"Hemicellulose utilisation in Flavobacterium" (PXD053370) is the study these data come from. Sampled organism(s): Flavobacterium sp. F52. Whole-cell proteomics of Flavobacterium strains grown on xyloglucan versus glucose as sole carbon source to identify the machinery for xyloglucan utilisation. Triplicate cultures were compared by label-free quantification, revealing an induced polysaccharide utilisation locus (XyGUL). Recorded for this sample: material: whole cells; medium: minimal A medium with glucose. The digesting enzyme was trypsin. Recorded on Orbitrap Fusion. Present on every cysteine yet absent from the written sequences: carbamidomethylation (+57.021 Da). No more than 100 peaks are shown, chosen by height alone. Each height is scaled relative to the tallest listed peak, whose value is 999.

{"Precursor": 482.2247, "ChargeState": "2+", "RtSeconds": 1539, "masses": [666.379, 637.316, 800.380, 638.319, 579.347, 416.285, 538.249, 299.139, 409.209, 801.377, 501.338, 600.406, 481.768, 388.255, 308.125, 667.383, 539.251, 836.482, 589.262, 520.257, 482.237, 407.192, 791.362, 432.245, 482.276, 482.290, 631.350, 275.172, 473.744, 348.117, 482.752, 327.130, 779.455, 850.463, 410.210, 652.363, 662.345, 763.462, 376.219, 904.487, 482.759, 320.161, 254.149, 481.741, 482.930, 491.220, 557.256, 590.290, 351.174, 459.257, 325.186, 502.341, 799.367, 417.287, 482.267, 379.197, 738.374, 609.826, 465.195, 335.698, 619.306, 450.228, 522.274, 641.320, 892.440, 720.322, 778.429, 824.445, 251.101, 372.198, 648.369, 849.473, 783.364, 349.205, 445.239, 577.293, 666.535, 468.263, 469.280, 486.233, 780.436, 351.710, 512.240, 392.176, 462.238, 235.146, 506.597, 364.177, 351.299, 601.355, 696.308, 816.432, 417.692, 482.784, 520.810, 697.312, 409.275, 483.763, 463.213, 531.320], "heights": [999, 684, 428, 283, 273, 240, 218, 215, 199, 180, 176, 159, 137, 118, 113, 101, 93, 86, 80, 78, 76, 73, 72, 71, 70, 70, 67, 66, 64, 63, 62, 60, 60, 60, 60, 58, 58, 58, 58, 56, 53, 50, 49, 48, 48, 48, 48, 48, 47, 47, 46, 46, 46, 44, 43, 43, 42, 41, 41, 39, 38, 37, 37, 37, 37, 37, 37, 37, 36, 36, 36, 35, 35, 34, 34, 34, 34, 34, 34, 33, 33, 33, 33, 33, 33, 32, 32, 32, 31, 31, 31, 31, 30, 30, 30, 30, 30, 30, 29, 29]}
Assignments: 299.14 = a(2)+, 327.13 = b(2)+, 392.18 = y(3)-NH3+, 409.21 = y(3)+, 410.21 = y(3)+ isotope, 538.25 = y(4)+, 539.25 = int YVEF, 619.31 = y(5)-H2O+, 637.32 = y(5)+, 638.32 = y(5)+ isotope, 800.38 = y(6)+, 801.38 = y(6)+ isotope
Likeliest peptide: YYVEFDK [95%]
Formula: C47H62N8O14
Monoisotopic mass: 962.4385 Da
Precursor mass error: -3.8 ppm
Share of listed intensity explained: 30%
Backbone bonds with an ion: 4 of 6
Protein match: Arginine--tRNA ligase (argS, A0AAC9D229)
Location: 197-203
Precursor neutral mass: 962.435 Da